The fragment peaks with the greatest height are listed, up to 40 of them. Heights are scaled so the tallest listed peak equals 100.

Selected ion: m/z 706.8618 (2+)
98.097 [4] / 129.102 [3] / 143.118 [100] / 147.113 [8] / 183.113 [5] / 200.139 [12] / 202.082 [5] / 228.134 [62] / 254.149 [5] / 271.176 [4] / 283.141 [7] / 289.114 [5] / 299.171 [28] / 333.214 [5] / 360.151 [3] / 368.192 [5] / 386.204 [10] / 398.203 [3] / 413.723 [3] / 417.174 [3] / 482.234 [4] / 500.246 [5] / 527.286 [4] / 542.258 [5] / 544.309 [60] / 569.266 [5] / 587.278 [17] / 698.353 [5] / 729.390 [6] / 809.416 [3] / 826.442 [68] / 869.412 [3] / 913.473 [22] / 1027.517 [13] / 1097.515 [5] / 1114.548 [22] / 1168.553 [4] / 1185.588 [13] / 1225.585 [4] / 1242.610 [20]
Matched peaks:
- y1-H2O, 129.102
- a1, 143.118
- y1, 147.113
- a2, 200.139
- SN internal, 202.082
- b2, 228.134
- a3, 271.176
- PGQ internal, 283.141
- SNS internal, 289.114
- b3, 299.171
- y3, 333.214
- ASNS internal, 360.151
- b4-H2O, 368.192
- b4, 386.204
- PNSV internal, 398.203
- y8^2+, 413.723
- b5-H2O, 482.234
- b5, 500.246
- y5-NH3, 527.286
- y5, 544.309
- b6-H2O, 569.266
- b6, 587.278
- precursor-NH3^2+, 698.353
- y7, 729.390
- y8-NH3, 809.416
- y8, 826.442
- b9, 869.412
- y9, 913.473
- y10, 1027.517
- y11-NH3, 1097.515
- y11, 1114.548
- y12-NH3, 1168.553
- y12, 1185.588
- y13-NH3, 1225.585
- y13, 1242.610
Plausible peptides:
- [+57.0215]-LGASNSPGQPNSVK | strong, 85%
- none of these | very weak, 15%
Formula: C58H97N19O22; Error: +2.5 ppm; Backbone bonds with an ion: 10 of 13; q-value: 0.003; Organism: Homo sapiens; Precursor neutral mass: 1411.709 Da

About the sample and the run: Origin (species): Homo sapiens. The sample: treatment: bait: biotinylated LINC00955 RNA probe. The digestion used trypsin. How were the spectra acquired? On Q Exactive HF, using HCD.